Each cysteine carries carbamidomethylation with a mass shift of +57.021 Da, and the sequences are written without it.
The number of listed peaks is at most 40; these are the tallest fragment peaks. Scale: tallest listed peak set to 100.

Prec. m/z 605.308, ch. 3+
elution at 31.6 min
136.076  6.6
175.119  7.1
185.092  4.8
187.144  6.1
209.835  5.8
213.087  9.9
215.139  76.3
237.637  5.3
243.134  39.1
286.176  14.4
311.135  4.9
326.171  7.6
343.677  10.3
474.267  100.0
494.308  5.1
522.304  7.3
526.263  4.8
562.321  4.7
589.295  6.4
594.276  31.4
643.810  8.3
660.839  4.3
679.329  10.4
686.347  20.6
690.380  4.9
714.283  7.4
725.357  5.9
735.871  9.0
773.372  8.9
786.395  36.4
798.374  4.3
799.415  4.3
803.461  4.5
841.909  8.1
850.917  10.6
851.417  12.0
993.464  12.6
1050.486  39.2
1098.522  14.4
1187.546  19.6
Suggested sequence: LETLAVHGGYSPDPTTR (confidence 0.99)
PTMs: none
Calculated mass: 1812.9006 Da
Share of listed intensity explained: 85%
Bond coverage: 13 of 16
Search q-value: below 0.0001
Measured neutral mass: 1812.902 Da
Fragment annotation:
ion	m/z
y4	474.267
a2	215.139
y10	1050.486
b2	243.134
y15(2+)	786.395
y11(2+)	594.276
y6	686.347
y11	1187.546
internal-TLA	286.176
y9	993.464
y16(2+) isotope	851.417
y16(2+)	850.917
y13(2+)	679.329
y6(2+)	343.677
internal-PD	213.087
y14(2+)	735.871
y7	773.372
y12(2+)	643.810
y16-H2O(2+)	841.909
b3-H2O	326.171
y1	175.119
imm(Y)	136.076
y5	589.295
y4(2+)	237.637
internal-SP	185.092

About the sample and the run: The sample was obtained from Cupriavidus necator H16. Conditions of this sample: strain: H16 (DSM 428); genome: GCA_000009285.2; material: whole cells; setting: chemostat steady state; medium: minimal medium, ammonium limitation (fructose carbon source); dilution rate: 0.20 per hour. Enzyme: trypsin. Acquired on Q Exactive HF with HCD.